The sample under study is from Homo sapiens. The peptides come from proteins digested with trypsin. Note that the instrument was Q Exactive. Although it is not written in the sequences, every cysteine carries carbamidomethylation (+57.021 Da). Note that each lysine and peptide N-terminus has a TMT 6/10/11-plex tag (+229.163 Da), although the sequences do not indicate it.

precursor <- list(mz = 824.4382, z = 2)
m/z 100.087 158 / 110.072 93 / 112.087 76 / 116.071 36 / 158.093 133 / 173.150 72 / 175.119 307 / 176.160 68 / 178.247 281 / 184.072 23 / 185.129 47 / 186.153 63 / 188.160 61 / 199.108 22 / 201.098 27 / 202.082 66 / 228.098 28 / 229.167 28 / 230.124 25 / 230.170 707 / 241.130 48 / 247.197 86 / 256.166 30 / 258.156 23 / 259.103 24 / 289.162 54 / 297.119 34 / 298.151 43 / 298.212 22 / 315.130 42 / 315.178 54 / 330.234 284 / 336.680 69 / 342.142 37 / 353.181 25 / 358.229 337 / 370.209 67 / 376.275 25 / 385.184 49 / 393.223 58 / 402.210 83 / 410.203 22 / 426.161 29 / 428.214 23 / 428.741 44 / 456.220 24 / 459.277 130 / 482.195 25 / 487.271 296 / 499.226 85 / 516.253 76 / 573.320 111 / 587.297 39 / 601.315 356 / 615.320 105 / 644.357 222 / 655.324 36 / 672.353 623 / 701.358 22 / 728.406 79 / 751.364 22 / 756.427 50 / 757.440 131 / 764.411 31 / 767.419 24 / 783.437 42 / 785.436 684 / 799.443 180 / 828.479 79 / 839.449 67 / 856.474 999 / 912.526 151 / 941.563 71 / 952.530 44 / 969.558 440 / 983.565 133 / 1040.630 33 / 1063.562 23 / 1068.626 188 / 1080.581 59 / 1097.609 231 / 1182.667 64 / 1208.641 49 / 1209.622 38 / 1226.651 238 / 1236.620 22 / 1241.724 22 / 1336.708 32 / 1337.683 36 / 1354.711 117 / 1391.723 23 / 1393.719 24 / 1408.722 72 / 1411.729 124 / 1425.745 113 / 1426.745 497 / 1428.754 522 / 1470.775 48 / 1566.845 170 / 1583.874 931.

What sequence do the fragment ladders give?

The precursor's neutral mass is 1646.862 Da, given m/z 824.4382 and charge 2+.

b series, reading in from the N-terminus, initial value a proton (1.007):
b1 358.229: +357.222 = Q with the terminal +229.16
b2 487.271: +129.042 = E
b3 601.315: +114.044 = N
b4 672.353: +71.038 = A
b5 785.436: +113.083 = L/I
b6 856.474: +71.038 = A
b7 969.558: +113.084 = L/I
b8 1068.626: +99.068 = V
b9 1182.667: +114.041 = N
The whole peptide (MH+ - H2O) lies 447.19 above the last b ion, matching a stretch that the mass alone does not identify

So far the sequence reads QENALALVN[447.19 Da], with masses in place of the unread parts. Mass does not tell L from I, so L stands for either.

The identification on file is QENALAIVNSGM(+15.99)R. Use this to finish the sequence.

Gap 447.19 -> SGM(+15.99)R (447.190)
Calculated mass 1646.861 Da; observed 1646.862 Da.

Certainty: confident, 99%
Fragment matches: 175.119 (y1) | 358.229 (b1) | 487.271 (b2) | 601.315 (b3) | 672.353 (b4) | 785.436 (b5) | 856.474 (b6) | 969.558 (b7) | 1068.626 (b8) | 1182.667 (b9) | 158.093 (y1-NH3) | 258.156 (y2-CH4SO) | 315.178 (y3-CH4SO) | 402.210 (y4-CH4SO) | 516.253 (y5-CH4SO) | 615.320 (y6-CH4SO) | 728.406 (y7-CH4SO) | 799.443 (y8-CH4SO) | 912.526 (y9-CH4SO) | 983.565 (y10-CH4SO) | 1097.609 (y11-CH4SO) | 1226.651 (y12-CH4SO) | 655.324 (b4-NH3) | 767.419 (b5-H2O) | 839.449 (b6-NH3) | 952.530 (b7-NH3) | 330.234 (a1) | 459.277 (a2) | 573.320 (a3) | 644.357 (a4) | 757.440 (a5) | 828.479 (a6) | 941.563 (a7) | 1040.630 (a8) | 256.166 (int ALA) | 259.103 (int NSG) | 297.119 (int ENA-H2O) | 298.212 (int LAI) | 315.130 (int ENA) | 370.209 (int NALA) | 428.214 (int ENAL) | 112.087 (imm R-NH3) | 230.170 (tag ion)